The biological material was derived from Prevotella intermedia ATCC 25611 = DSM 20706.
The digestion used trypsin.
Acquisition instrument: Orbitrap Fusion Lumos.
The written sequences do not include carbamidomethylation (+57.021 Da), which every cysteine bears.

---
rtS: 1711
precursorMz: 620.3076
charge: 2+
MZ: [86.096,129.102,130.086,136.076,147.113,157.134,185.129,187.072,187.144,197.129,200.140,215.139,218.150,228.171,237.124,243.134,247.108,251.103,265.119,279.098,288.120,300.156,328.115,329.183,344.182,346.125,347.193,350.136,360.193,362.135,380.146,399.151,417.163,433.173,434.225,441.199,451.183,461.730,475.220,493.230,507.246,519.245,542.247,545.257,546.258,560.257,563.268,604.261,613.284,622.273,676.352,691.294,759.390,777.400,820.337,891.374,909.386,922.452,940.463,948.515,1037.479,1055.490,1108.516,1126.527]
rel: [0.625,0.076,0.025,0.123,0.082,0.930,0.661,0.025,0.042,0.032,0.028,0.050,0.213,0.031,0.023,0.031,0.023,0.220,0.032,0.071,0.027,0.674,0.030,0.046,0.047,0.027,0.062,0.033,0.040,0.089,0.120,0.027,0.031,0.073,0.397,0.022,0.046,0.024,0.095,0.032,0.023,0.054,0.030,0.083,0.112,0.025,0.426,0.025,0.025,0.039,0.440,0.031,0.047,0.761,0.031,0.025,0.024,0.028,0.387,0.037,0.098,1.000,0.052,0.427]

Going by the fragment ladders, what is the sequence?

The precursor appears at m/z 620.3076 with charge 2+; its neutral mass is 1238.601 Da.

y ions, from the C-terminus, starting at water plus a proton (19.018):
y1 147.113: +128.095 = K
y2 218.150: +71.037 = A
y3 347.193: +129.043 = E
y4 434.225: +87.032 = S
y5 563.268: +129.043 = E
y6 676.352: +113.084 = L/I
y7 777.400: +101.048 = T
y8 940.463: +163.063 = Y
y9 1055.490: +115.027 = D
y10 1126.527: +71.037 = A
From the final y ion to the whole peptide (MH+): 113.08 = L/I

b series, read from the N-terminus, starting from a proton (1.007):
b2 185.129: +184.122 = maybe A + L/I; order not shown
b3 300.156: +115.027 = D

Answer: the peptide is LADYTIESEAK, with calculated mass 1238.603 Da. The mass differences alone cannot distinguish L from I.

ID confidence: 99%
Peak identities:
1055.490 y9
157.134 a2
777.400 y7
300.156 b3
185.129 b2
86.096 L/I immonium
676.352 y6
1126.527 y10
563.268 y5
434.225 y4
940.463 y8
251.103 internal DY-CO
218.150 y2
136.076 Y immonium
380.146 internal DYT
546.258 b5-H2O
1037.479 y9-H2O
362.135 internal DYT-H2O
545.257 y5-H2O
147.113 y1
129.102 y1-H2O
279.098 internal DY
347.193 y3
519.245 y9-H2O^2
1108.516 y10-H2O
215.139 internal TI
759.390 y7-H2O
344.182 internal TIE
329.183 y3-H2O
451.183 internal ADYT
187.144 internal TI-CO
350.136 internal ADY
197.129 internal TI-H2O
265.119 internal YT
493.230 internal DYTI
417.163 internal ESEA
243.134 internal IE
328.115 internal ESE-H2O
200.140 y2-H2O
922.452 y8-H2O
288.120 internal SEA
346.125 internal ESE
130.086 y1-NH3
187.072 internal AD
461.730 y8-H2O^2
507.246 internal YTIE
247.108 internal YT-H2O
237.124 internal YT-CO